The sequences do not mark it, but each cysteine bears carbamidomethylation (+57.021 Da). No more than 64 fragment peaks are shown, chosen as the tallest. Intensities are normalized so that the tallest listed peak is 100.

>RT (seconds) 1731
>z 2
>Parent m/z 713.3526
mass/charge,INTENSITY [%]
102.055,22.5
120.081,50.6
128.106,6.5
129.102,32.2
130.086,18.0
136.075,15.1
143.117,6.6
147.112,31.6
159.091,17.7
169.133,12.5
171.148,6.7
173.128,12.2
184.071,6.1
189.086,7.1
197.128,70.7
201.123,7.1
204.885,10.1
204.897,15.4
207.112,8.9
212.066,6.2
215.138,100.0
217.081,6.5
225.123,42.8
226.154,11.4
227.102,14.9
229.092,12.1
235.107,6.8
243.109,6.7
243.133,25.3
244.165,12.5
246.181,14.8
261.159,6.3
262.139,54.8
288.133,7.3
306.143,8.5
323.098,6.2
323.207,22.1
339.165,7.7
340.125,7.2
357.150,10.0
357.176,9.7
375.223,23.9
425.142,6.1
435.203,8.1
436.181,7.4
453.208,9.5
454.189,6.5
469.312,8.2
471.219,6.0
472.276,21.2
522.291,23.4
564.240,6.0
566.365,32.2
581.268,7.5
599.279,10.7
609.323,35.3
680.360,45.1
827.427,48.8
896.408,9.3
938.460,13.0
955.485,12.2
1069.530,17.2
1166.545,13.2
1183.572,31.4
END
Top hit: [Formyl]-TLNNQFASFIDK
Reliability: low, 60%
Other contenders: T[Formyl]LNNQFASFIDK [very low, 10%]; something else [very low, 30%]
The fragments leave the site open.
Interpreted peaks for the leading candidate:
* 215.138 = a2
* 262.139 = y2
* 120.081 = imm(F)
* 827.427 = y7
* 680.360 = y6
* 225.123 = b2-18
* 609.323 = y5
* 129.102 = y1-18
* 147.112 = y1
* 1183.572 = y10
* 243.133 = b2
* 375.223 = y3
* 522.291 = y4
* 102.055 = a1
* 130.086 = y1-17
* 1069.530 = y9
* 1166.545 = y10-17
* 938.460 = y8-17
* 955.485 = y8
* 229.092 = int NN
* 599.279 = b5
* 357.150 = int NNQ
* 357.176 = b3
* 453.208 = b4-18
* 207.112 = int SF-28
* 306.143 = int FAS
* 339.165 = b3-18
* 581.268 = b5-18
* 288.133 = int FAS-18
* 235.107 = int SF
* 243.109 = int NQ
* 454.189 = b4-17
* 261.159 = int FI
* 471.219 = b4

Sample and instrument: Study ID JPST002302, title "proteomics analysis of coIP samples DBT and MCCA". This sample is of Mus musculus origin. Sample conditions: genotype: wild type; treatment: anti-MCCA antibody pull-down. The sample was digested using trypsin. These are HCD spectra acquired on Q Exactive.